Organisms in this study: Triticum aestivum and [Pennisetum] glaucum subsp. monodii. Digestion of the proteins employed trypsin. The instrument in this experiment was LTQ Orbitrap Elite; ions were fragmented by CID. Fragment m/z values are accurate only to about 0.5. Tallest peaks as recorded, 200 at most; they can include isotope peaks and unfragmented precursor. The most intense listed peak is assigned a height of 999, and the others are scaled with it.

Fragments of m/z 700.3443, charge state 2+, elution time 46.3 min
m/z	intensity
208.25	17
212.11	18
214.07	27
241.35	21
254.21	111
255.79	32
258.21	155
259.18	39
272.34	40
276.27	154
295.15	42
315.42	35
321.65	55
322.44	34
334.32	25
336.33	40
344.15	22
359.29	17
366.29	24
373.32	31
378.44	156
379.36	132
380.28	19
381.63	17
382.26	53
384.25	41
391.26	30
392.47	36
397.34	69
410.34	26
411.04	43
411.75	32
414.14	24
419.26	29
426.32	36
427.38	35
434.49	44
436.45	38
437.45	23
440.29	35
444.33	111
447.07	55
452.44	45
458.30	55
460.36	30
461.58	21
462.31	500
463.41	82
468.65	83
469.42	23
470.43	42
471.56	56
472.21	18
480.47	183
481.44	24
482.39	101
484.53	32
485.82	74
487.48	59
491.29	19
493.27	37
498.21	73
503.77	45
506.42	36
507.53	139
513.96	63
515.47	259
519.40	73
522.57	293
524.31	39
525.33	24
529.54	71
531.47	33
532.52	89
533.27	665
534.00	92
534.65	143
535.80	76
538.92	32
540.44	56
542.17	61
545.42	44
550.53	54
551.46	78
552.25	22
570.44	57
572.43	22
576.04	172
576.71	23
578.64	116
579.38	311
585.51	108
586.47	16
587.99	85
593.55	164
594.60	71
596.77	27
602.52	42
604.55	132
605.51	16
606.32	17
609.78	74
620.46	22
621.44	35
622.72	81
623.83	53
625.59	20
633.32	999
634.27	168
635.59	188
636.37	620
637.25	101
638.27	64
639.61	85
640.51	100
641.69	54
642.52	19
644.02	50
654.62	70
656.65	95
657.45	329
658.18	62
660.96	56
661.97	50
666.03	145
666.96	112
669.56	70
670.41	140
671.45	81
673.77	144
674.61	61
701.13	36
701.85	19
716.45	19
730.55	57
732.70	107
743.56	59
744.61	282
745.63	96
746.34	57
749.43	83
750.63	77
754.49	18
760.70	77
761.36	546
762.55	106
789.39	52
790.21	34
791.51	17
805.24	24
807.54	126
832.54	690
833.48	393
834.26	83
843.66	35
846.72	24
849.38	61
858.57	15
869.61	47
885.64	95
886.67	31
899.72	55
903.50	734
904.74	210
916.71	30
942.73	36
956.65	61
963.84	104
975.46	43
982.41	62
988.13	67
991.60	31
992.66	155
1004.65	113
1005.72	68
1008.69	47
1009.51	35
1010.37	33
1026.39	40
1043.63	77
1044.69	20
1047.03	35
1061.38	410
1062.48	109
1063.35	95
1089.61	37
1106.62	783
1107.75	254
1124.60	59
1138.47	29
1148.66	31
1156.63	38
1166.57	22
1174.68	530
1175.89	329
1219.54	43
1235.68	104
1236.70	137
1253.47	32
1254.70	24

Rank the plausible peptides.
QPIGTAAQGGGADEK [firm]

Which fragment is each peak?
258.21 = y2-H2O | 276.27 = y2 | 391.26 = y3 | 462.31 = y4 | 463.41 = y4 isotope | 587.99 = y13 2+ | 621.44 = b7-H2O | 633.32 = y7 | 634.27 = y7 isotope | 636.37 = y14 2+ | 749.43 = b8-H2O | 761.36 = y8 | 762.55 = y8 isotope | 807.54 = b9-NH3 | 832.54 = y9 | 833.48 = y9 isotope | 903.50 = y10 | 991.60 = b12-H2O | 1004.65 = y11 | 1005.72 = y11 isotope | 1061.38 = y12 | 1062.48 = y12 isotope | 1106.62 = b13-H2O | 1107.75 = b13-H2O isotope | 1124.60 = b13 | 1156.63 = y13-H2O | 1174.68 = y13 | 1235.68 = b14-H2O | 1236.70 = b14-NH3

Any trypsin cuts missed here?
None were missed.

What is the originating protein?
Aquaporin (LOC123129089, A0A1D6AM47, Triticum aestivum), residues 19 to 33 (shared; other genes: 3).

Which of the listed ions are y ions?
y2, y3, y4, y7, y8, y9, y10, y11, y12, y13 and y14.

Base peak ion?
What appears at m/z 633.32 is y7, namely the last 7 residues (GGGADEK), charge 1+.